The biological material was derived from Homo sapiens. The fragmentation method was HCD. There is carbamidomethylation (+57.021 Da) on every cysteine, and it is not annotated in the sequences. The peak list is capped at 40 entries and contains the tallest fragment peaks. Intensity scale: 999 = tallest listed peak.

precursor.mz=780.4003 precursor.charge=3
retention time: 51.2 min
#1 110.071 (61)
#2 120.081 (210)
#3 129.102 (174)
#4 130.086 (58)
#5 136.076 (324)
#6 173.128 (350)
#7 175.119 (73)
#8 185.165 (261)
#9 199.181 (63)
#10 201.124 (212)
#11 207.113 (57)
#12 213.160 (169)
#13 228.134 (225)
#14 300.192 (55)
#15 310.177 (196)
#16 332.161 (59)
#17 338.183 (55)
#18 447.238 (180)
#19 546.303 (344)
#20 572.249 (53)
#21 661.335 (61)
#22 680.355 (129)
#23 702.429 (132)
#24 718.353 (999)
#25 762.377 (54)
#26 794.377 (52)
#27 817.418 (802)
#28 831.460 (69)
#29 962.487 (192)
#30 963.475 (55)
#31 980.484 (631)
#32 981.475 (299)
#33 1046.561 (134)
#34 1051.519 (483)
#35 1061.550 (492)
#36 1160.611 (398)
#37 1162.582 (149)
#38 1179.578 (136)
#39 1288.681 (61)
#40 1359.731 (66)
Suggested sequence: [Carbamyl]-TLTTNRMTVVQAYVGDVHYK
Estimated confidence: 99%
Modifications: carbamylation on the N-terminus; Elemental formula: C102H163N29O32S; Precursor mass error: +2.2 ppm; Share of listed intensity explained: 78%; Cleavages seen: 11 of 19; From protein: Plasma membrane calcium-transporting ATPase 2 (ATP2B2, Q01814); Protein positions: 503-522; Organism: Homo sapiens; Observed mass: 2338.179 Da; Order taken from the database: T1-T8, Y19-K20
Ion assignments:
#1 110.071 (61) "immonium H"
#2 120.081 (210) "?"
#3 129.102 (174) "y1-H2O"
#4 130.086 (58) "y1-NH3"
#5 136.076 (324) "immonium Y"
#6 173.128 (350) "TV-CO internal"
#7 175.119 (73) "?"
#8 185.165 (261) "?"
#9 199.181 (63) "?"
#10 201.124 (212) "TV internal"
#11 207.113 (57) "?"
#12 213.160 (169) "?"
#13 228.134 (225) "VQ internal"
#14 300.192 (55) "TVV internal"
#15 310.177 (196) "y2"
#16 332.161 (59) "?"
#17 338.183 (55) "?"
#18 447.238 (180) "y3"
#19 546.303 (344) "y4"
#20 572.249 (53) "?"
#21 661.335 (61) "y5"
#22 680.355 (129) "b12++"
#23 702.429 (132) "?"
#24 718.353 (999) "y6"
#25 762.377 (54) "?"
#26 794.377 (52) "?"
#27 817.418 (802) "y7"
#28 831.460 (69) "?"
#29 962.487 (192) "b8"
#30 963.475 (55) "y8-NH3"
#31 980.484 (631) "y8"
#32 981.475 (299) "?"
#33 1046.561 (134) "?"
#34 1051.519 (483) "y9"
#35 1061.550 (492) "b9"
#36 1160.611 (398) "b10"
#37 1162.582 (149) "?"
#38 1179.578 (136) "y10"
#39 1288.681 (61) "b11"
#40 1359.731 (66) "b12"